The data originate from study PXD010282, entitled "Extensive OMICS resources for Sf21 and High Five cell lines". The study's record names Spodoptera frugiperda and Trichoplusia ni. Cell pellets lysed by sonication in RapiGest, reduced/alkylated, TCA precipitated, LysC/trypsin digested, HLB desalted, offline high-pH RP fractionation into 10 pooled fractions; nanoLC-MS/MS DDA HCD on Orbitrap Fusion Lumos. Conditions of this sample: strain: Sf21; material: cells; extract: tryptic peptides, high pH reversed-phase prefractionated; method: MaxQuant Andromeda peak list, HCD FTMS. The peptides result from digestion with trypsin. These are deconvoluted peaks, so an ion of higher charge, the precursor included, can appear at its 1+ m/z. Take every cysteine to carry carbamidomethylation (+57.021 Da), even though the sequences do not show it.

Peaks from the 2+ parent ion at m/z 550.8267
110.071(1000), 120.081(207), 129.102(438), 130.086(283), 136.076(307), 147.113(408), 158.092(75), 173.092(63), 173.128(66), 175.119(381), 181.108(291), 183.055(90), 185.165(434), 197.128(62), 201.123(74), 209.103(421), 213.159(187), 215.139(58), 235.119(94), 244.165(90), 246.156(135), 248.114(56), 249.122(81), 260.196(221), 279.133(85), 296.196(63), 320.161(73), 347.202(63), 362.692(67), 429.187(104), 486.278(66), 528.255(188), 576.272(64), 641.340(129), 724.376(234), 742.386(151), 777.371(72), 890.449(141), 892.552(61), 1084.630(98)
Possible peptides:
- HAGYVLTVLK (confidence 99%)
Measured neutral mass: 1099.639 Da
Stretches of unproven order: H1-A2, G3-Y4
Fragment assignments: imm. H 110.071, y1-H2O 129.102, y1-NH3 130.086, imm. Y 136.076, y1 147.113, TV-CO internal 173.128, a2 181.108, VL-CO internal 185.165, LT-H2O internal 197.128, TV internal 201.123, b2 209.103, VL internal 213.159, LT internal 215.139, b3-H2O 248.114, y2 260.196, GYV internal 320.161, b7-H2O++ 362.692, b4 429.187, b5 528.255, b6 641.340, b7-H2O 724.376, b7 742.386, y8 892.552